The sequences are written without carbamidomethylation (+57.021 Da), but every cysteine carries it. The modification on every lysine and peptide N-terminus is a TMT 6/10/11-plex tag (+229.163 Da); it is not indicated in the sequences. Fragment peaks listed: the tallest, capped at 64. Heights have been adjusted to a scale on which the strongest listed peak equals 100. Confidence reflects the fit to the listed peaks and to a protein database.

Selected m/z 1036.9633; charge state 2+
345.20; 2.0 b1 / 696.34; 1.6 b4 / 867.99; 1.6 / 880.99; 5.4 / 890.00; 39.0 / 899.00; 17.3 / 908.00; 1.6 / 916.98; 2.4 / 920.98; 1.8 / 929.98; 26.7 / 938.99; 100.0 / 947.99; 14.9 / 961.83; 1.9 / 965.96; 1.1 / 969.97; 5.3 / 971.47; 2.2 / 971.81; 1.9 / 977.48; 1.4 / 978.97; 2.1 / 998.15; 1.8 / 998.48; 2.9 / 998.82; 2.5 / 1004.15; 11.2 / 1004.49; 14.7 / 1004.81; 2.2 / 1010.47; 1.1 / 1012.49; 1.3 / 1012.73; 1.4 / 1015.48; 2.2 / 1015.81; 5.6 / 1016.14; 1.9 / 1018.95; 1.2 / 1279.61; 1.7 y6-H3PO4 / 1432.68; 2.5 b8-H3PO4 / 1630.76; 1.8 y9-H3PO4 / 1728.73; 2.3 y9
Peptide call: DTSYS[Phospho]KET[Phospho]S[Phospho]K
ID confidence: 70%
Precursor neutral mass: 2071.912 Da

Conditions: The sample was obtained from Plasmodium falciparum 3D7. Recorded for this sample: strain: 3D7 DiCre PP7-HA:loxP; material: schizonts (saponin-lysed parasite pellet); medium: RPMI 1640 with Albumax II in human erythrocytes; extract: SMOAC phosphopeptide enrichment, basic reversed-phase fractionation; tmt channels: vehicle (DMSO) vs rapamycin-induced PP7 disruption, 5 each; fraction: fraction 4. Proteolysis was carried out with trypsin. These are CID spectra acquired on Orbitrap Eclipse.